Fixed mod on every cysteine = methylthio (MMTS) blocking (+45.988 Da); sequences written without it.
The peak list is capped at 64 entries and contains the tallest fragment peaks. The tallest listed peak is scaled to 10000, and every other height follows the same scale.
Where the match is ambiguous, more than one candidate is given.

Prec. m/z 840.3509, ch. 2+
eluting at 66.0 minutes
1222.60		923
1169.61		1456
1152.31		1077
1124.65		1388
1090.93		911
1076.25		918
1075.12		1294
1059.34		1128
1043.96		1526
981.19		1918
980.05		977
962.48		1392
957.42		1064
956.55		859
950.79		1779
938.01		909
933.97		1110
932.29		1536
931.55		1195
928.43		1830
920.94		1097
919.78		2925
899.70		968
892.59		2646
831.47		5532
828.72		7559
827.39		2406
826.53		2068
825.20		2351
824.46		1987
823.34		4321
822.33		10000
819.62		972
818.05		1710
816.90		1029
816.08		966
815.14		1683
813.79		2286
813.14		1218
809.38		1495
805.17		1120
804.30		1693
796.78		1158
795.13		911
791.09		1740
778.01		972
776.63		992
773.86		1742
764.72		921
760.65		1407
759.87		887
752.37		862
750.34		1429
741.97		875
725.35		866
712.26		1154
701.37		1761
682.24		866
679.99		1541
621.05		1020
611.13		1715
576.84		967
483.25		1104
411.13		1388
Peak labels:
mz,ion
411.13,y3 +CDK
611.13,y5 +TV
712.26,y6 +T
825.20,y7 +L
1169.61,y10 +NTE
701.37,y12^2 +TM
483.25,a4
831.47,p-H2O^2
Top candidate: DYTMNTELTTVCDK
Confidence in the match: good
Next best: -
Modified residues: only the fixed ones | Chemical formula: C68H110N16O27S3 | Calculated mass: 1678.6888 Da | Precursor error: -1.0 ppm | Share of listed intensity explained: 15% | Bond coverage: 6 of 13 | Protein: Vitellogenin-2 (vit-2, P05690) | Order not shown by the fragments: D1-Y2, T3-M4, N5-E7, T10-V11, C12-K14

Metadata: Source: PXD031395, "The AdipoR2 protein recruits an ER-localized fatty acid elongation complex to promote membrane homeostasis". Organisms in this study: Caenorhabditis elegans and Homo sapiens. Conditions of this sample: material: whole worms; genotype: HA::PAQR-2 (endogenous tag); extract: anti-HA immunoprecipitate; method: Orbitrap Fusion, CID ion trap. Proteolysis: trypsin. These are CID spectra. The fragment scans are low resolution (about ±0.5 m/z).